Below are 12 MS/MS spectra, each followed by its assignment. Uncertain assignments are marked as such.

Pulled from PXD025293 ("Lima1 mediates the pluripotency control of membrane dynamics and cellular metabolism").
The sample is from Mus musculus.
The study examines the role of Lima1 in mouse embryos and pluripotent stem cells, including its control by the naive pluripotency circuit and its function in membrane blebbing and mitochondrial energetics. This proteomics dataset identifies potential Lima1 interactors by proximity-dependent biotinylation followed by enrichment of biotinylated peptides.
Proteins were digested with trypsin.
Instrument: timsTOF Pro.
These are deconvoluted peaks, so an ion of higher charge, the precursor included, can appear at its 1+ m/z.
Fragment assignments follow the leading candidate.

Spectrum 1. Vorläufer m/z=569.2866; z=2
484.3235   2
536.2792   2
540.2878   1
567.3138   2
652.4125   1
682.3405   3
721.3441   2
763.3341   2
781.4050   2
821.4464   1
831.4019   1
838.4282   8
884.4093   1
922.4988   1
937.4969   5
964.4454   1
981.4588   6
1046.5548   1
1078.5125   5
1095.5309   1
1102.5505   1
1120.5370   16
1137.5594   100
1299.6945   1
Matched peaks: y5 (721.3441) | y6 +Y (884.4093) | y7 +P (981.4588) | b5 (763.3341) | y7-NH3 (964.4454) | prec (1137.5594)
Best match: RPYWC(+57.02)ISR
Probability correct: 0.90
Runners-up: n/a
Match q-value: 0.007 | Species: Mus musculus | Order not shown by the fragments: W4-C5, I6-R8

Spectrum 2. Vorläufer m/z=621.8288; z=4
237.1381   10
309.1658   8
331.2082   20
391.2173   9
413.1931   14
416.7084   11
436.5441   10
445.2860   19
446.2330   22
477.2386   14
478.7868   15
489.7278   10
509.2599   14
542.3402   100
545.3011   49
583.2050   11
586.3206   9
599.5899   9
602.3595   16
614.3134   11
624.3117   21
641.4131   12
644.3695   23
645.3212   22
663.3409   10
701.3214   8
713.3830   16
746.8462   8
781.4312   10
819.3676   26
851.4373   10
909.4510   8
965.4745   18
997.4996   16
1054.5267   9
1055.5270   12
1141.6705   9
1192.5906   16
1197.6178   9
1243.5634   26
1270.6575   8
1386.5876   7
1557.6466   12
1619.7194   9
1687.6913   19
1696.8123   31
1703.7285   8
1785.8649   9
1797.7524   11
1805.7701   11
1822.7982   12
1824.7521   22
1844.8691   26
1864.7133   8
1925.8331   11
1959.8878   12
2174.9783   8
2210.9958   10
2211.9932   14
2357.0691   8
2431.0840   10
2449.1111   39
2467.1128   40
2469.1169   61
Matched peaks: none made
Best match: unknown

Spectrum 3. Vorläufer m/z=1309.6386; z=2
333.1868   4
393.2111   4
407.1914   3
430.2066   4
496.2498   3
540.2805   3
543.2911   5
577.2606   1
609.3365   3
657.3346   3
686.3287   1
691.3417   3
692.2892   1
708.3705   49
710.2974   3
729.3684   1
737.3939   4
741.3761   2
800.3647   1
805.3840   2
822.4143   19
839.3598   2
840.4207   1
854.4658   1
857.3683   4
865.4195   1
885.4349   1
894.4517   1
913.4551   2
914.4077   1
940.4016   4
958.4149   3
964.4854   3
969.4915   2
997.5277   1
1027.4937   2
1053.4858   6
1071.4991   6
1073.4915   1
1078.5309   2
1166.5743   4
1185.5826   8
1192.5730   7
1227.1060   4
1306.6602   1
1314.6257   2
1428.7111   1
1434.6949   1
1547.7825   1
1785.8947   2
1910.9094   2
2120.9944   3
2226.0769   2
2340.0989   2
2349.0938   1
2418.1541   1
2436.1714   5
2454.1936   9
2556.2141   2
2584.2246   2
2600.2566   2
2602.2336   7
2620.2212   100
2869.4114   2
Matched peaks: y3 +SAR (333.1868) | y4 +Y (496.2498) | y5 +L (609.3365) | y6 +Q (737.3939) | y8 +LM(+15.99) (997.5277)
Best match: GVELDQLLDMSYEQLM(+15.99)QLYSAR
Probability correct: 0.35
Runners-up: GVELDQLLDM(+15.99)SYEQLMQLYSAR (prob. 0.20)
The peaks do not settle the modification site.

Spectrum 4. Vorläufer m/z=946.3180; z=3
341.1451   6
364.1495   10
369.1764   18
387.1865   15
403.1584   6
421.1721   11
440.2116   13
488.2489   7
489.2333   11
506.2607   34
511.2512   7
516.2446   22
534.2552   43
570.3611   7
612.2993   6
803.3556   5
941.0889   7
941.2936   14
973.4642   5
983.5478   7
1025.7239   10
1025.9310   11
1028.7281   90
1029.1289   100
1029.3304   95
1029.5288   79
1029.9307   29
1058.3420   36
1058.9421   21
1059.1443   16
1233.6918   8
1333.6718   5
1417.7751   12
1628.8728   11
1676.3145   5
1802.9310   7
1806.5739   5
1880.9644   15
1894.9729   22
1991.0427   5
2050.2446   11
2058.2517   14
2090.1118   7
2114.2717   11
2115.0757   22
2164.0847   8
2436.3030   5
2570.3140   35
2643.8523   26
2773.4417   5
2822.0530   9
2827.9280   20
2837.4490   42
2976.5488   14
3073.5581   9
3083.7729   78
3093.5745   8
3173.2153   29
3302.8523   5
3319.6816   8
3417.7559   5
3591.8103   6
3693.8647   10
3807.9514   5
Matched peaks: none made
Best match: no reliable match

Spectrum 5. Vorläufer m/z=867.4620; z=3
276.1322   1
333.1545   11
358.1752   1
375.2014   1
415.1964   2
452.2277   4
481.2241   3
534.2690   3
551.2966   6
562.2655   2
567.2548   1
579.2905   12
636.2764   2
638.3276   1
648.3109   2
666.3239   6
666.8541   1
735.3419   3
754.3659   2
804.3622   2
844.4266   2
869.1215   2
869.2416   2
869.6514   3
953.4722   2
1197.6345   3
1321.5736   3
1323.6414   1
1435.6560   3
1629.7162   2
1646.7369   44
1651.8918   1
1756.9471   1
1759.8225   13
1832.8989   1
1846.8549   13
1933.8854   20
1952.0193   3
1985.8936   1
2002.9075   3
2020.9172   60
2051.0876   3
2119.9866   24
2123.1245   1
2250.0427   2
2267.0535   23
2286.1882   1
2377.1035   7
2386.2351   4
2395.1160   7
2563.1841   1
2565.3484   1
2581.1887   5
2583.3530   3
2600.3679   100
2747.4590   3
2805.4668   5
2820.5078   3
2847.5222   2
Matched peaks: none made
Best match: not identified

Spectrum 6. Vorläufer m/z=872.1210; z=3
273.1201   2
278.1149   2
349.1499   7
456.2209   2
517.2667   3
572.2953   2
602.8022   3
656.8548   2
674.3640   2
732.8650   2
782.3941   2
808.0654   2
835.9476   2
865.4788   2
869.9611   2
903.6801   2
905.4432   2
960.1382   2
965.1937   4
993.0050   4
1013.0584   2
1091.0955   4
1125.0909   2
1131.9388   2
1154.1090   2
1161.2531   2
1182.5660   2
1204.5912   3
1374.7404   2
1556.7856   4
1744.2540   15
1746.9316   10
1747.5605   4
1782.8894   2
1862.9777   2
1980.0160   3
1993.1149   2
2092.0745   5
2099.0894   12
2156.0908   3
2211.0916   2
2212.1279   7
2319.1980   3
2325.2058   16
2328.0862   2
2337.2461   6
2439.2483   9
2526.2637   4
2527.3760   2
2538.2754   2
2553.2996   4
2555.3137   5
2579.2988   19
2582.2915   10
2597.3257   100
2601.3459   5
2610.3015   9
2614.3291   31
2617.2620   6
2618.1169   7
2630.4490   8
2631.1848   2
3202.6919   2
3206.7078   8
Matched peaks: none made
Best match: no confident match

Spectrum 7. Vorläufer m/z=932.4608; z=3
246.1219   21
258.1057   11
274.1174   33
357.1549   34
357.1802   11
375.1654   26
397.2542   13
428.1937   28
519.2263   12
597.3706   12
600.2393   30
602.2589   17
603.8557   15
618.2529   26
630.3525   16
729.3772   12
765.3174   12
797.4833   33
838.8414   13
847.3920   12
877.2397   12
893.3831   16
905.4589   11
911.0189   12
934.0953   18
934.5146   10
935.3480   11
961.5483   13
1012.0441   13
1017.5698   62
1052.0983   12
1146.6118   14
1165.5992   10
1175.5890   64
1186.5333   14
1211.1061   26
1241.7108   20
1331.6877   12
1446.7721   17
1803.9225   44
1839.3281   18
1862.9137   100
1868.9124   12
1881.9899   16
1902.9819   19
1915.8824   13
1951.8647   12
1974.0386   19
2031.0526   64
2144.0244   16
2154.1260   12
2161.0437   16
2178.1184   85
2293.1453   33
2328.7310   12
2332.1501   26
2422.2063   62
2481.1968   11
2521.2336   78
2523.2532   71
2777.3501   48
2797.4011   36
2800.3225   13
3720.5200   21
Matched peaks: y14 (1803.9225) | y16 +GL (1974.0386) | y17 +G (2031.0526) | y21++ (1211.1061) | b3 +M(+15.99)VQ (375.1654) | b7 (765.3174) | b3-H2O (357.1549)
Best match: M(+15.99)VQESSSGGLLDRELFQKWQPTSR
Probability correct: 0.30
Runners-up: n/a

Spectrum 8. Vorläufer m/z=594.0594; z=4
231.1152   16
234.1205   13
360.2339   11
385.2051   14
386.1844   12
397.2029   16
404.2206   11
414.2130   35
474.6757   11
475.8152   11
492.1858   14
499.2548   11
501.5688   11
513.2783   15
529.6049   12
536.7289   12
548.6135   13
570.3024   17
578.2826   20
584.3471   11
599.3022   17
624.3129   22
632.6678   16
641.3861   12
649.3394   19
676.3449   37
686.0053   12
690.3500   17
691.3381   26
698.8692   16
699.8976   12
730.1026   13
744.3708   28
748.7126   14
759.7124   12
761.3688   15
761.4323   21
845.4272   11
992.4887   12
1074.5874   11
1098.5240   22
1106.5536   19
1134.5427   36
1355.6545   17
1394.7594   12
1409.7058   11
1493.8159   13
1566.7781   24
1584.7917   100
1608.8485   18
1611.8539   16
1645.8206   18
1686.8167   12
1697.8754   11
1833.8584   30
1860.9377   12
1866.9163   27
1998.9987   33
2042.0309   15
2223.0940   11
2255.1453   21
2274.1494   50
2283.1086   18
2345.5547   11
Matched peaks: none made
Best match: unassigned

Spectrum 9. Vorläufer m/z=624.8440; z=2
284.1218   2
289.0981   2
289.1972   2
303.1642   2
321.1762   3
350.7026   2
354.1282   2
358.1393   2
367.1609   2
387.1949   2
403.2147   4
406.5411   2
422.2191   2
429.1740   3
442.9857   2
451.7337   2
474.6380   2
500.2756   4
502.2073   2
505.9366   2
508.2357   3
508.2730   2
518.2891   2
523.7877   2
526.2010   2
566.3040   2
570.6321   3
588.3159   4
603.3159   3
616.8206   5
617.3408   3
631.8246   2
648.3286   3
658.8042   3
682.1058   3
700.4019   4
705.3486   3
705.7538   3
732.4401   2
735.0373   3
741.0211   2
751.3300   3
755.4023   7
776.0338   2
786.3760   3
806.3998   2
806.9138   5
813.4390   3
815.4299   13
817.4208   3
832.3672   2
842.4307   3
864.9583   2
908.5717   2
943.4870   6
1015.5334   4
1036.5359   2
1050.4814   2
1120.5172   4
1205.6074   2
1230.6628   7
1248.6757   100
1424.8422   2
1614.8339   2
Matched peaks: y3 +SSK (321.1762) | b3 +RTE (387.1949) | b4 +I (500.2756) | b6 +SI (700.4019) | b6++ (350.7026) | b7 +D (815.4299) | b9 +IS (1015.5334) | b9++ (508.2730) | y3-H2O (303.1642) | prec (1248.6757)
Best match: RTEISIDISSK
Probability correct: 0.75
Runners-up: n/a

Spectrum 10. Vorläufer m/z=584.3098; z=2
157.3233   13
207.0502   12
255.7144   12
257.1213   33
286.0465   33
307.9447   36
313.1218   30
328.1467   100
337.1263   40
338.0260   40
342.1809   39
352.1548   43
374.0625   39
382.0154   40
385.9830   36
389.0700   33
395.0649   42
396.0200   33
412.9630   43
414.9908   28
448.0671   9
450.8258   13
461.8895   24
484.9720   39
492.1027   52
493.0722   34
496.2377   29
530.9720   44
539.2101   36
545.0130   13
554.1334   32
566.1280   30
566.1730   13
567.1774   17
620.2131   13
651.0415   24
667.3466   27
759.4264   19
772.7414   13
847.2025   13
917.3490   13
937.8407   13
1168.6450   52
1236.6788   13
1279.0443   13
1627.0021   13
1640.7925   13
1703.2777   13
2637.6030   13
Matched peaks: none made
Best match: no reliable match

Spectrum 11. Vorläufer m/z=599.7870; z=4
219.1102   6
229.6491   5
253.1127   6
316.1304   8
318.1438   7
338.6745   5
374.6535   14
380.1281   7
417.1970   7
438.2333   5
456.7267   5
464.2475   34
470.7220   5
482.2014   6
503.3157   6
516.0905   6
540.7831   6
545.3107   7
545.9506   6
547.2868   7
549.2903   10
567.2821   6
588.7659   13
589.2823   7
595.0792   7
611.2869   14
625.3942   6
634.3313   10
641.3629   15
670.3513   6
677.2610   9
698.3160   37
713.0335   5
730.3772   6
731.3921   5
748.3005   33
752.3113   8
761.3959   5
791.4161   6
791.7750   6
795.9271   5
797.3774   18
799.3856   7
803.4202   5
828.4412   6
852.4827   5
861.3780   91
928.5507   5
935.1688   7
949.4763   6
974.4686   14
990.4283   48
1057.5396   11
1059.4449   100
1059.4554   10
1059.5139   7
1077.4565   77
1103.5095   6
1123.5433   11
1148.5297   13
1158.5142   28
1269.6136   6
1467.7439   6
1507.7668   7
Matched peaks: y4 (464.2475) | y5 +M(+15.99) (611.2869) | y6 +S (698.3160) | y8 +IY (974.4686) | b4++ (253.1127) | b6 +GD (677.2610) | b7 +A (748.3005) | b7++ (374.6535) | b8 +L (861.3780) | b9 +E (990.4283) | b10 +S (1077.4565) | b11++ +V (588.7659) | y5-CH4SO (547.2868) | y7-CH4SO (797.3774) | y9-CH4SO (1057.5396) | y9-H2O (1103.5095) | b10-H2O (1059.4449) | b11-H2O (1158.5142) | int(PGY) (318.1438)
Best match: HTHEGDALESVVFIYSM(+15.99)PGYK
Probability correct: 0.99
Runners-up: n/a
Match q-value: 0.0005 | Species: Mus musculus | Order not shown by the fragments: H1-E4, G5-D6, V12-F13, I14-Y15, P18-K21

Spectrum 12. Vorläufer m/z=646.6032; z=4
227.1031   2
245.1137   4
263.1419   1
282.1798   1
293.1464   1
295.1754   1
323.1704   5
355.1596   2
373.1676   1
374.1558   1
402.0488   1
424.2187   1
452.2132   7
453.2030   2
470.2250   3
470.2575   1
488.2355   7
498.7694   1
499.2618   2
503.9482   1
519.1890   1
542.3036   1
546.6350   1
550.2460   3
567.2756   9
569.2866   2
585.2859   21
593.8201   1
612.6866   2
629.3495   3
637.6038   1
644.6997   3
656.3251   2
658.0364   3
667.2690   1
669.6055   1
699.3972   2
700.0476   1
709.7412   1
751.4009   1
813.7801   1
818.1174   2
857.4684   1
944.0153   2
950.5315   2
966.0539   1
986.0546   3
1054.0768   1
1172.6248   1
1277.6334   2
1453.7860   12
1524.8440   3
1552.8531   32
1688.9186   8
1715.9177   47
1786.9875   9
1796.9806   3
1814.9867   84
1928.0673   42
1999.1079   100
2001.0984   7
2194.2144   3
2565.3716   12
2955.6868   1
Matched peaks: y15 (1928.0673) | y16 +A (1999.1079) | b5 (585.2859) | b6 +A (656.3251) | b13 (1552.8531) | b5-H2O (567.2756) | a13 (1524.8440)
Best match: DIENLAREELQKLLLEQMELR
Probability correct: 0.35
Runners-up: n/a